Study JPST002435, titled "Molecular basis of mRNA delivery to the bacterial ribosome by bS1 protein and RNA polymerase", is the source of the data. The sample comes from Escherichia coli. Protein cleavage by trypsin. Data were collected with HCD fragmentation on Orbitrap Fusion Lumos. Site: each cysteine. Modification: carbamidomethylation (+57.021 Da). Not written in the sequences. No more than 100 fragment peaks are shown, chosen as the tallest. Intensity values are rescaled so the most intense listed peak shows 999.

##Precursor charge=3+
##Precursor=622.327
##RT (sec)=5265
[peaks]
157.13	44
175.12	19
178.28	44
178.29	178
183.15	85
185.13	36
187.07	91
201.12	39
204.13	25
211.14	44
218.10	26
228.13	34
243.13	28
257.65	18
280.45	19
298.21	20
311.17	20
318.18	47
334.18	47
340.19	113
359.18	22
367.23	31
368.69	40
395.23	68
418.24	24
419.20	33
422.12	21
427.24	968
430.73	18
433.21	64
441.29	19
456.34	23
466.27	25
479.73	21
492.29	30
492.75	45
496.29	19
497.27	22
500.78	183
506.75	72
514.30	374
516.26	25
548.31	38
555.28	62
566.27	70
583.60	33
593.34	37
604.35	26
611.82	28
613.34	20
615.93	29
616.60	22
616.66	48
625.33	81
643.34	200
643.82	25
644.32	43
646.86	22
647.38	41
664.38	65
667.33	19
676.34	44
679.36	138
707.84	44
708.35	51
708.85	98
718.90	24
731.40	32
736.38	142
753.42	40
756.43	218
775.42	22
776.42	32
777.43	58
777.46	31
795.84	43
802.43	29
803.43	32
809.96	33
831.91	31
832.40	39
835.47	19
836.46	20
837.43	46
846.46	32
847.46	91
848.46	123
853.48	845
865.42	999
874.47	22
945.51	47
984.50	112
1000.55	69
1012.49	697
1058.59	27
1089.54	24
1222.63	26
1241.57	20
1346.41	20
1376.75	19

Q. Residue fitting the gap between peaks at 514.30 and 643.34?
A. The spacing comes out at 129.04. That corresponds to glutamate (E), residue mass 129.04.

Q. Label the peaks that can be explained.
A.
y2 +GK	204.13
y3 +N	318.18
y5 +PV	514.30
y5 2+	257.65
y6 +E	643.34
y7 +L	756.43
y8 +P	853.48
y8 2+	427.24
y9 +F	1000.55
y9 2+	500.78
b3 +RFD	419.20
b4 +F	566.27
b5 +L	679.36
b6 +G	736.38
b6 2+	368.69
b7 +E	865.42
b7 2+	433.21
b8 +F	1012.49
b8 2+	506.75
b9 2+ +P	555.28
b10 +L	1222.63
b10 2+	611.82
b11 2+ +E	676.34
y5-NH3	497.27
y6-H2O	625.33
y8-H2O	835.47
y8-NH3	836.46
y8-H2O 2+	418.24
b11-H2O 2+	667.33
a7	837.43
a8	984.50
PL-CO internal	183.15
GE internal	187.07
PL internal	211.14
LE internal	243.13
PVN internal	311.17
PLE internal	340.19

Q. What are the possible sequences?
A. RFDFLGEFPLEPVNGK
Probability: 0.99
Alternatives: none found

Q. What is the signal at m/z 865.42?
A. Assignment for m/z 865.42: b7, i.e. the first 7 residues (RFDFLGE), charge 1+.